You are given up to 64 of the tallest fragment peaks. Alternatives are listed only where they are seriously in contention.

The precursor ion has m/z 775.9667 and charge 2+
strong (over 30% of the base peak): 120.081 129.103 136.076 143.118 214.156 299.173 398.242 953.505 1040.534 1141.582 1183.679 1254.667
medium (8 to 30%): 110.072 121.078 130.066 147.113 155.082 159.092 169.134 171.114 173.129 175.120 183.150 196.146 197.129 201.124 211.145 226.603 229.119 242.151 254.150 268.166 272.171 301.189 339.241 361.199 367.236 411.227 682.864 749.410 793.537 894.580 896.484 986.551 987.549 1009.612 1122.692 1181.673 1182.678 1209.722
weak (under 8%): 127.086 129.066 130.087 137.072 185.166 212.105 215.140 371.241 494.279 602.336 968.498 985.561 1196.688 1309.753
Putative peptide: LDLSLDTPIIVVPR - 90%
Modified residues: none; Molecular formula: C71H123N17O21; Monoisotopic mass: 1549.9079 Da; Share of listed intensity explained: 14%; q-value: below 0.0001; Observed mass: 1549.919 Da
Marked peaks: 175.120 -> y1, 272.171 -> y2, 371.241 -> y3, 793.537 -> y7, 894.580 -> y8, 1009.612 -> y9, 1122.692 -> y10, 1209.722 -> y11, 229.119 -> b2, 411.227 -> b4-H2O, 201.124 -> a2
Probable co-eluting peptide: GIQITSGFFQIWR [z=2] - 171.114 -> b2, 299.173 -> b3, 361.199 -> y2, 749.410 -> y5, 896.484 -> y6, 953.505 -> y7, 1040.534 -> y8, 1141.582 -> y9, 1254.667 -> y10

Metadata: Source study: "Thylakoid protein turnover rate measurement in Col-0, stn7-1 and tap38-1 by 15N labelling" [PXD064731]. In terms of species, the sample is from Arabidopsis thaliana. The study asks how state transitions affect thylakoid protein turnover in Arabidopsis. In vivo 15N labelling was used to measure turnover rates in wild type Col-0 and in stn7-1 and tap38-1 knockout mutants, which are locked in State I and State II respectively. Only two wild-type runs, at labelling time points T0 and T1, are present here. Experimental condition: strain: Col-0; genotype: wild type; treatment: 15N metabolic labelling. Digested with trypsin. These are HCD spectra acquired on Orbitrap Exploris 240.